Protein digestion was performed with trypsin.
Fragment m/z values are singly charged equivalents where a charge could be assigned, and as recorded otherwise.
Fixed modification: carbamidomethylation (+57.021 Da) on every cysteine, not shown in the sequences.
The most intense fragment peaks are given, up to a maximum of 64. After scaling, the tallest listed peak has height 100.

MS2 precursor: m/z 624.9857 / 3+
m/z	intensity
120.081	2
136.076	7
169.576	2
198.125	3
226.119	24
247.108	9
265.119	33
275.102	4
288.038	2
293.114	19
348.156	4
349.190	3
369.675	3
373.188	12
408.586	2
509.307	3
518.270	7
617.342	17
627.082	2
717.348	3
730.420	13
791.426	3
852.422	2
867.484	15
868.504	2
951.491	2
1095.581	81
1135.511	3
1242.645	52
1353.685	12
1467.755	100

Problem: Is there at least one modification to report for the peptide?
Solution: No, there is none to report.

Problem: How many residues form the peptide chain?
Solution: It contains 15 residues.

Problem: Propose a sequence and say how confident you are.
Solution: EYLPQFPMHLVQNTR (99%)

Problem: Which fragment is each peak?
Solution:
1467.76	y_12
1095.58	y_9
1242.65	y_10
265.12	a_2
226.12	internal-PQ
293.11	b_2
617.34	y_5
867.48	y_7
730.42	y_6
1353.69	y_11-NH3
373.19	y_3-NH3
518.27	y_4
136.08	immonium Y
275.10	b_2-H2O
198.13	internal-PQ-CO
120.08	immonium F

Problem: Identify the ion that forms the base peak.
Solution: The signal at m/z 1467.755 is annotated y_12: the last 12 residues (PQFPMHLVQNTR), charge 1+.

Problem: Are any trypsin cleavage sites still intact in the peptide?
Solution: No site was missed.

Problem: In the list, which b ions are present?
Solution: b2.

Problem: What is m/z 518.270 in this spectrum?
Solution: m/z: 518.270 | Ion: y_4 | Description: the last 4 residues (QNTR), charge 1+